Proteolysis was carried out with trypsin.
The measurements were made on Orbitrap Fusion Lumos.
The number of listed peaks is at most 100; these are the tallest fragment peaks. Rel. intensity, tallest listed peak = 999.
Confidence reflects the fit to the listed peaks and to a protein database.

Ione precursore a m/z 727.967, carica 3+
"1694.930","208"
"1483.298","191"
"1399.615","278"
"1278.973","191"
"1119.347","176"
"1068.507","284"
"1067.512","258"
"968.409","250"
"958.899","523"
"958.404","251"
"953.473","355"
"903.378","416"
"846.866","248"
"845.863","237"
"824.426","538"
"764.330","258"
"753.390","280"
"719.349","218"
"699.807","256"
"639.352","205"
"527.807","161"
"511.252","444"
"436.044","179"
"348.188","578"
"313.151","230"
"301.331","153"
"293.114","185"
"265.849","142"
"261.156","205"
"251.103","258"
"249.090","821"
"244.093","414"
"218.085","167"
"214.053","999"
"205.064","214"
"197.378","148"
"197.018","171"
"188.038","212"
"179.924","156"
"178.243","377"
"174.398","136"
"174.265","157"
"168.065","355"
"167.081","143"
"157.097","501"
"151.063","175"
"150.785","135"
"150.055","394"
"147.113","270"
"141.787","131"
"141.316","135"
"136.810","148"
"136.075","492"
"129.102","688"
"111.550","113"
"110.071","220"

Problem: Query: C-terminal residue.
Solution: K = lysine.

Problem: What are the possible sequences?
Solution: TM[+15.9949]QDYEDSENEANKYSNK
Chance of being right: 99%

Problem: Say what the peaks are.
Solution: 249.090 (b2), 129.102 (y1-H2O), 348.188 (y3), 824.426 (y7), 958.899 (y16-NH3^2), 136.075 (immonium Y), 511.252 (y4), 903.378 (y15^2), 953.473 (y8), 1068.507 (y9 isotope), 753.390 (y6), 147.113 (y1), 764.330 (y13^2), 1067.512 (y9), 699.807 (y12^2), 958.404 (y16-H2O^2), 845.863 (y14^2), 313.151 (b3-CH4SO), 639.352 (y5), 261.156 (y2)

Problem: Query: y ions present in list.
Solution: y1, y2, y3, y4, y5, y6, y7, y8, y9, y12, y13, y14 and y15.